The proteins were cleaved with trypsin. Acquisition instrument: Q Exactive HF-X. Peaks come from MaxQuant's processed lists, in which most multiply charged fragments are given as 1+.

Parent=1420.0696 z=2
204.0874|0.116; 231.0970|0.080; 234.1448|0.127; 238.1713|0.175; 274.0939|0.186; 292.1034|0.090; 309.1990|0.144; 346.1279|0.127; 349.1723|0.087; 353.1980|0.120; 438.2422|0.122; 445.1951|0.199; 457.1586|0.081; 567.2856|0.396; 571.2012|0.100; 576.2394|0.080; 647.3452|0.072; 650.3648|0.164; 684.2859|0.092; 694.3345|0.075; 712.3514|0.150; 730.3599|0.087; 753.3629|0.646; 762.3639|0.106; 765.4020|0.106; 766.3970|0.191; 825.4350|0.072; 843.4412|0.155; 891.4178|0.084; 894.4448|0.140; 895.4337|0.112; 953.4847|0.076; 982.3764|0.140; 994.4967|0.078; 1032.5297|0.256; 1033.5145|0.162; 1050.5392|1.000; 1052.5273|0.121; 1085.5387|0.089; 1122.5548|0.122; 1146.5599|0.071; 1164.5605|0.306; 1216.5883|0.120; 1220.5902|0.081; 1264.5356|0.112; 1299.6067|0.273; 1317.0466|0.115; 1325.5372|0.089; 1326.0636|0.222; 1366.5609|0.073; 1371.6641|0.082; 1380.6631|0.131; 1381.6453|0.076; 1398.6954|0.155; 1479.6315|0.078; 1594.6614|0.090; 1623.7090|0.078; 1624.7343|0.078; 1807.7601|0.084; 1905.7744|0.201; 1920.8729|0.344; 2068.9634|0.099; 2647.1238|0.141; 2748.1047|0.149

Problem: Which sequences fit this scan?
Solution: TEDVMFIS(ph)DNES(ph)FNPSLWEEQR(+6)
Match probability: 99%
Lower-ranked matches: -

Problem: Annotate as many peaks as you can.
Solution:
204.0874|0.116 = ?; 231.0970|0.080 = b2+; 234.1448|0.127 = ?; 238.1713|0.175 = ?; 274.0939|0.186 = ?; 292.1034|0.090 = ?; 309.1990|0.144 = y2+; 346.1279|0.127 = b3+; 349.1723|0.087 = ?; 353.1980|0.120 = ?; 438.2422|0.122 = y3+; 445.1951|0.199 = b4+; 457.1586|0.081 = ?; 567.2856|0.396 = y4+; 571.2012|0.100 = ?; 576.2394|0.080 = b5+; 647.3452|0.072 = ?; 650.3648|0.164 = ?; 684.2859|0.092 = ?; 694.3345|0.075 = ?; 712.3514|0.150 = ?; 730.3599|0.087 = ?; 753.3629|0.646 = y5+; 762.3639|0.106 = ?; 765.4020|0.106 = ?; 766.3970|0.191 = ?; 825.4350|0.072 = ?; 843.4412|0.155 = ?; 891.4178|0.084 = ?; 894.4448|0.140 = ?; 895.4337|0.112 = ?; 953.4847|0.076 = y7+; 982.3764|0.140 = ?; 994.4967|0.078 = ?; 1032.5297|0.256 = y8-H2O+; 1033.5145|0.162 = y8-NH3+; 1050.5392|1.000 = y8+; 1052.5273|0.121 = ?; 1085.5387|0.089 = ?; 1122.5548|0.122 = ?; 1146.5599|0.071 = y9-H2O+; 1164.5605|0.306 = y9+; 1216.5883|0.120 = ?; 1220.5902|0.081 = ?; 1264.5356|0.112 = ?; 1299.6067|0.273 = ?; 1317.0466|0.115 = ?; 1325.5372|0.089 = ?; 1326.0636|0.222 = ?; 1366.5609|0.073 = ?; 1371.6641|0.082 = ?; 1380.6631|0.131 = y11-H3PO4+; 1381.6453|0.076 = ?; 1398.6954|0.155 = ?; 1479.6315|0.078 = ?; 1594.6614|0.090 = ?; 1623.7090|0.078 = ?; 1624.7343|0.078 = ?; 1807.7601|0.084 = ?; 1905.7744|0.201 = y15-H3PO4+; 1920.8729|0.344 = ?; 2068.9634|0.099 = ?; 2647.1238|0.141 = ?; 2748.1047|0.149 = ?

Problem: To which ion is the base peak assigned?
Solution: The identity of the m/z 1050.5392 peak is y8+: the last 8 residues (PSLWEEQR), charge 1+.